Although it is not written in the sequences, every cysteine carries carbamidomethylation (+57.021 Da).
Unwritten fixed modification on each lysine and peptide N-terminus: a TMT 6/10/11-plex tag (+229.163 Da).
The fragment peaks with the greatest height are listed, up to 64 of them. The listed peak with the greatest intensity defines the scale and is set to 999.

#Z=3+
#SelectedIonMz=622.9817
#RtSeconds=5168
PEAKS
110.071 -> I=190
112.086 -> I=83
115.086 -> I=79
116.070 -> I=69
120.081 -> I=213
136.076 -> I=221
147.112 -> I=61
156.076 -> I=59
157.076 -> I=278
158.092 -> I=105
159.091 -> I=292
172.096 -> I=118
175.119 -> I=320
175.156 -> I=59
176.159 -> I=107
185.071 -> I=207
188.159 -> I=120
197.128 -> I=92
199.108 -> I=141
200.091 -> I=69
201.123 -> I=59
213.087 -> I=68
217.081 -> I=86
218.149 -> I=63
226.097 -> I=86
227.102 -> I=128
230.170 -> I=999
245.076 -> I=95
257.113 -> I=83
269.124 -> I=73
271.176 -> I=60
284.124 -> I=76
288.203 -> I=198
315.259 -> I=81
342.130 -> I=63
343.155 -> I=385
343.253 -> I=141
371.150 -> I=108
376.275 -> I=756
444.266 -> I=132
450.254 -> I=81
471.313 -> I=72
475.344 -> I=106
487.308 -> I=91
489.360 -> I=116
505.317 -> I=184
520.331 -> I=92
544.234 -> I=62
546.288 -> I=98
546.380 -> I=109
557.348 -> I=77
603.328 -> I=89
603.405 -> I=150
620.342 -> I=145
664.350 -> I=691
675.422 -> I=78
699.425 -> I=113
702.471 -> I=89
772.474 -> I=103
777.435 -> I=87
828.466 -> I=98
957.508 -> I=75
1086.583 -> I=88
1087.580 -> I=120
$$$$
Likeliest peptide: YGVDIPEDEN(deam)EK
Match confidence: 0.99
Modifications: deamidation on N10 | Formula: C76[13C]8H129N15[15N]2O30 | Calculated monoisotopic mass: 1865.9300 Da | Precursor error: -3.6 ppm | Intensity explained: 34% | Cleavages seen: 6 of 11 | From protein: Interferon-induced GTP-binding protein Mx1 (MX1, P20591) | Protein positions: 360-371 | Residues whose order the peaks leave open: Y1-G2, V3-D4, P6-E9
Ion assignments: Y immonium (136.076); intact tag (230.170); int PED (342.130); y1 (376.275); b2 (450.254); y2-H2O (487.308); y2 (505.317); y3 (620.342); b4 (664.350); b5 (777.435)

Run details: Source species: Homo sapiens. Sample conditions: strain: KKU-100; material: biliary tract cancer cells; extract: whole proteome. Digestion: trypsin. Run on Q Exactive.